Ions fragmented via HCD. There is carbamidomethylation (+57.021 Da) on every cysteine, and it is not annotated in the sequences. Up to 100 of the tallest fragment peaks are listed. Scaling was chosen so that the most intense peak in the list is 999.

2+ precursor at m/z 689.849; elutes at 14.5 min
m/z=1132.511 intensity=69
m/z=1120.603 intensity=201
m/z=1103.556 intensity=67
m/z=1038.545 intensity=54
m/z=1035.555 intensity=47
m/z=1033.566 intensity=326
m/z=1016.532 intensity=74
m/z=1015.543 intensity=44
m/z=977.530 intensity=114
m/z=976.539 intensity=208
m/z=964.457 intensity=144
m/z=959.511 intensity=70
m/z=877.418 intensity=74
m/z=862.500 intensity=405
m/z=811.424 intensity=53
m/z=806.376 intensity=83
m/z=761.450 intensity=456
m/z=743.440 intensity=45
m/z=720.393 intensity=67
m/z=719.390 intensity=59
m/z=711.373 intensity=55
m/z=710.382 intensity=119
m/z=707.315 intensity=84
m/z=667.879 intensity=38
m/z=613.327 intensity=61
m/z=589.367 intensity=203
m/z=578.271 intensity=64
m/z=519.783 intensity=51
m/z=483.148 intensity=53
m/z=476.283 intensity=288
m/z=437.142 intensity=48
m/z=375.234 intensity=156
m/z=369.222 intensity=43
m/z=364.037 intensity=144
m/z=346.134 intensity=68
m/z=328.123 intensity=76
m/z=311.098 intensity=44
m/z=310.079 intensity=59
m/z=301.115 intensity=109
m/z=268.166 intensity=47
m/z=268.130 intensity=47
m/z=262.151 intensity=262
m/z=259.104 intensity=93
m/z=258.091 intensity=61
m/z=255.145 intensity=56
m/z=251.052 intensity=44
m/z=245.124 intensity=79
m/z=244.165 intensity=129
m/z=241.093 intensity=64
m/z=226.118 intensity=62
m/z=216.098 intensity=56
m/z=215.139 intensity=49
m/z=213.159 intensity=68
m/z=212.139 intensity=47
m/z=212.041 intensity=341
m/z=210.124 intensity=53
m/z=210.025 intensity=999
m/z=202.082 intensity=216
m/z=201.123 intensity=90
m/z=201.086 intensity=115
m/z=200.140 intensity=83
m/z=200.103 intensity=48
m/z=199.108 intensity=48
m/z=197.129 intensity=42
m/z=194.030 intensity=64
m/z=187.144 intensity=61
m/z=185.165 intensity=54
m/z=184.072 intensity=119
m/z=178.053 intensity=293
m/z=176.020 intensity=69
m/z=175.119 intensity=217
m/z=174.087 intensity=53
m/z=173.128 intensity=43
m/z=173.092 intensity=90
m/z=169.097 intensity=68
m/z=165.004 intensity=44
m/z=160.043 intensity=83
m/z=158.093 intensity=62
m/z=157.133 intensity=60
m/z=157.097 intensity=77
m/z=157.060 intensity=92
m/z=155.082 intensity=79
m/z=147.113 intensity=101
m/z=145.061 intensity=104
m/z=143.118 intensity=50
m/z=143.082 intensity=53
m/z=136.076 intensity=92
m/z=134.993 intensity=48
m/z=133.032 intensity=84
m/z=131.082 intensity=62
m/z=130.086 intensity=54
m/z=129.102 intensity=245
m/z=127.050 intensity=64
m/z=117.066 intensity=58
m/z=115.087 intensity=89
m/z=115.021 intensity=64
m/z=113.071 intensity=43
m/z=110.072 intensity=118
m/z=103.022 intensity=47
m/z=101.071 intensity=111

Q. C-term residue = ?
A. Arginine, i.e. R.

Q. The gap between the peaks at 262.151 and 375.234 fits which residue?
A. The difference is 113.083, which corresponds to leucine or isoleucine (L/I), residue mass 113.084.

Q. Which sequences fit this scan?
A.
- GSNSGNTATLTISR - 99%

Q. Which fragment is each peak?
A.
117.07 a2
127.05 b2-H2O
145.06 b2
158.09 y1-NH3
175.12 y1
241.09 b3-H2O
245.12 y2-NH3
259.10 b3
262.15 y2
328.12 b4-H2O
346.13 b4
375.23 y3
476.28 y4
589.37 y5
743.44 y7-H2O
761.45 y7
862.50 y8
959.51 y9-NH3
976.54 y9
1016.53 y10-NH3
1033.57 y10
1120.60 y11